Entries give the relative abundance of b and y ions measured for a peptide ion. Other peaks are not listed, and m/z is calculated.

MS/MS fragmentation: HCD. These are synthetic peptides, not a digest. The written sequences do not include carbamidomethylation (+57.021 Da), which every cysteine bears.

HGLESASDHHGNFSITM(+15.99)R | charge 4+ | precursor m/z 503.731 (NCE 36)
175.119(25.6%) [y1];
195.088(65.9%) [b2];
212.105(2.4%) [y3 2+];
268.647(3.7%) [y4 2+];
308.172(30.5%) [b3];
322.154(9.8%) [y2];
357.825(3.7%) [b10 3+];
376.832(2.4%) [b11 3+];
414.846(25.6%) [b12 3+];
423.202(100.0%) [y3];
437.214(39.0%) [b4];
463.869(3.7%) [b13 3+];
467.704(4.9%) [b9 2+];
492.880(3.7%) [b14 3+];
524.246(29.3%) [b5];
536.286(35.4%) [y4];
539.759(3.7%) [y9 2+];
564.745(18.3%) [b11 2+];
595.283(14.6%) [b6];
613.269(13.4%) [b17 3+];
621.766(74.4%) [b12 2+];
623.318(29.3%) [y5];
682.315(3.7%) [b7];
695.300(12.2%) [b13 2+];
709.318(2.4%) [y12 2+];
738.816(2.4%) [b14 2+];
770.387(3.7%) [y6];
797.342(25.6%) [b8];
934.401(25.6%) [b9];
941.451(3.7%) [y8];
1078.510(3.7%) [y9]

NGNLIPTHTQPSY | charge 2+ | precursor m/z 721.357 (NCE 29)
172.072(20.0%) [b2];
182.081(3.0%) [y1];
269.113(8.0%) [y2];
286.115(54.0%) [b3];
366.166(46.0%) [y3];
399.199(75.0%) [b4];
465.719(1.0%) [y8 2+];
512.283(11.0%) [b5];
732.331(9.0%) [y6];
833.379(3.0%) [y7];
847.442(1.0%) [b8];
930.432(100.0%) [y8];
948.490(3.0%) [b9];
1043.516(23.0%) [y9];
1076.548(15.0%) [b10];
1156.600(6.0%) [y10]

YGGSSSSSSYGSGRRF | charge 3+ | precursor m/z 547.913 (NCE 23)
221.092(29.0%) [b2];
278.114(9.0%) [b3];
365.146(6.0%) [b4];
452.178(2.0%) [b5];
508.749(5.0%) [y9 2+];
552.265(16.0%) [y10 2+];
595.781(29.0%) [y11 2+];
639.297(35.0%) [y12 2+];
682.813(18.0%) [y13 2+];
711.324(79.0%) [y14 2+];
739.835(100.0%) [y15 2+]